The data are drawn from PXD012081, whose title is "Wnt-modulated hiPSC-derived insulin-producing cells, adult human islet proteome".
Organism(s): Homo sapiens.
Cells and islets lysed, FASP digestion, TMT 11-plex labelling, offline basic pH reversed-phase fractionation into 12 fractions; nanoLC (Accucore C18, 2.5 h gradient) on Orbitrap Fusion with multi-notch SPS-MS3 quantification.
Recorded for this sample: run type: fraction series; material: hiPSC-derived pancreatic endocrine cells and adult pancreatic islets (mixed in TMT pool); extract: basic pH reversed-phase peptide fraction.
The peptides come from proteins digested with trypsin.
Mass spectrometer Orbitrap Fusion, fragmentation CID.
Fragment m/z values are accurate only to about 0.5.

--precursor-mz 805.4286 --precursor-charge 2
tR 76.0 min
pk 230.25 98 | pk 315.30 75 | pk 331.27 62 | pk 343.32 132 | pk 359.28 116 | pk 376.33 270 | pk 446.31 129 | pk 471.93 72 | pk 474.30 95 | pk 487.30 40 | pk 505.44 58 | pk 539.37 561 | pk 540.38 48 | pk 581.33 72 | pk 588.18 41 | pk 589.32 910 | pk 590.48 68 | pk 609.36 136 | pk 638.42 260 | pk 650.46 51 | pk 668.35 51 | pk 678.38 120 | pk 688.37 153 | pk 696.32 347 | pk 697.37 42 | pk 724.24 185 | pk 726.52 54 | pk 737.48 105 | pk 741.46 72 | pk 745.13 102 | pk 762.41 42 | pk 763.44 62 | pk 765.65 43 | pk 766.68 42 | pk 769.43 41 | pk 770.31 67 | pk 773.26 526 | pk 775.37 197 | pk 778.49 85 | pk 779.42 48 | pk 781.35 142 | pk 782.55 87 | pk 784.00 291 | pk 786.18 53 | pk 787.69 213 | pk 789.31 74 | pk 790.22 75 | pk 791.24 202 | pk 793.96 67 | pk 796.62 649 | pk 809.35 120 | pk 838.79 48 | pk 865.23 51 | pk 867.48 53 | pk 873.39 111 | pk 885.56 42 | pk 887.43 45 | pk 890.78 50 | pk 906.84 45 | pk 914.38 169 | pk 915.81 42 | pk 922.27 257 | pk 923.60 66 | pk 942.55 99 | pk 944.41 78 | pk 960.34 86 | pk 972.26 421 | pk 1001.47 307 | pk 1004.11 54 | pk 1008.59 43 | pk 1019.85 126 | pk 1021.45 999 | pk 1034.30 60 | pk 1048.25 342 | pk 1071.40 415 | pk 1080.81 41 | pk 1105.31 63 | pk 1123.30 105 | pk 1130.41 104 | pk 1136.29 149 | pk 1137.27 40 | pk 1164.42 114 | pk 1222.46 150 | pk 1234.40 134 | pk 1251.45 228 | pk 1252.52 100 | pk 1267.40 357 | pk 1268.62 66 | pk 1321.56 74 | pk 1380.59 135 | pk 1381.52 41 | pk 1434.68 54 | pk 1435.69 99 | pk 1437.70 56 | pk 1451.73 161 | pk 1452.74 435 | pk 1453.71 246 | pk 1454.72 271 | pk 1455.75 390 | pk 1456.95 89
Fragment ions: 487.30 y4, 737.48 y6 +SY, 865.23 y7 +Q, 922.27 y8 +G, 1021.45 y9 +V, 1136.29 y10 +D, 1267.40 y11 +M, 343.32 b1 +[+229.1629]-I, 474.30 b2 +M, 589.32 b3 +D, 688.37 b4 +V, 745.13 b5 +G, 873.39 b6 +Q, 960.34 b7 +S, 1123.30 b8 +Y, 1222.46 b9 +V, 1321.56 b10 +V, 1435.69 b11 +N, 1105.31 b8-H2O, 315.30 a1, 446.31 a2, 796.62 prec-H2O^2, 590.48 b3 iso1, 1137.27 y10 iso1
Best hit: [+229.1629]-IMDVGQSYVVNR
Reliability: 0.99
Modified residues: a TMT 6/10/11-plex tag on the N-terminus | Precursor mass error: -4.4 ppm | Explained intensity: 33% | Cleavages seen: 11 of 11 | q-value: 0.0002 | Measured neutral mass: 1608.843 Da | Order not fixed by the main ion series: none